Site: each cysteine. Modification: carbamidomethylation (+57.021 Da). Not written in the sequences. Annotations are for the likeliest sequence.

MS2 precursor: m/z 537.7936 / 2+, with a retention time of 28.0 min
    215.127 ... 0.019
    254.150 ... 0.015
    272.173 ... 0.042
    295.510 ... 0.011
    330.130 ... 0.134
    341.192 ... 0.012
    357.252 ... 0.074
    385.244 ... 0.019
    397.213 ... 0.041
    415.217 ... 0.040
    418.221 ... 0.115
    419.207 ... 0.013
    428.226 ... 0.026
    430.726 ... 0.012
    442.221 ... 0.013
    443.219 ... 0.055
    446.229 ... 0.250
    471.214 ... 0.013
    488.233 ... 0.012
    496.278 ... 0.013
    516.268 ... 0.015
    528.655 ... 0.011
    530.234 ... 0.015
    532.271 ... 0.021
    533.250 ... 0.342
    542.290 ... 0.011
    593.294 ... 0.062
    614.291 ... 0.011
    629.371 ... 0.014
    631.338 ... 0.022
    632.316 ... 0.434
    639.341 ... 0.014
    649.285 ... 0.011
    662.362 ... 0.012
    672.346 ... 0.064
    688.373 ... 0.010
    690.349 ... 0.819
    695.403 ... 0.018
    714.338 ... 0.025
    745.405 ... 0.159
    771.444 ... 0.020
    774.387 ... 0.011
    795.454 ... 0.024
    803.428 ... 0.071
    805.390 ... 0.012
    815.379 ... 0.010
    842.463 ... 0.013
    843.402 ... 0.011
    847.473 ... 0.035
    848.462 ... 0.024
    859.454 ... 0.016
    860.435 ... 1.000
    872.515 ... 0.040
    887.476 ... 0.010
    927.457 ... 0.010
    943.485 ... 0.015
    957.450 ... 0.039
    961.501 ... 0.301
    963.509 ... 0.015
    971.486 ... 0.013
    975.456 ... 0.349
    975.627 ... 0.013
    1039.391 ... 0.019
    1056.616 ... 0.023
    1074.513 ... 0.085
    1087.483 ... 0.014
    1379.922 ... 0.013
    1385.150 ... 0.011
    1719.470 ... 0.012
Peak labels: 860.435 y_8, 690.349 y_6, 961.501 y_9, 446.229 y_4, 357.252 a_4, 803.428 y_7, 672.346 y_6-H2O, 593.294 y_5, 795.454 b_8-H2O, 385.244 b_4, 943.485 y_9-H2O, 254.150 b_3-H2O, 629.371 b_6, 430.726 y_8++
Call: ITGLPFPSDK
Match confidence: very strong, 99%
Formula: C50H79N11O15
Calculated monoisotopic mass: 1073.5757 Da
Intensity explained: 52%
Backbone bonds with an ion: 6 of 9

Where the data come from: The biological source of the sample is Phytophthora nicotianae. The sample: material: zoospore flagella membrane fraction; time: zoospore stage; medium: V8 liquid medium, then 2% water agar for 7 days, zoospores released in water; extract: membrane-enriched (Mem-PER), SDS-PAGE gel band in-gel tryptic digest. The peptides come from proteins digested with trypsin. Measurements were performed with timsTOF Pro as the instrument.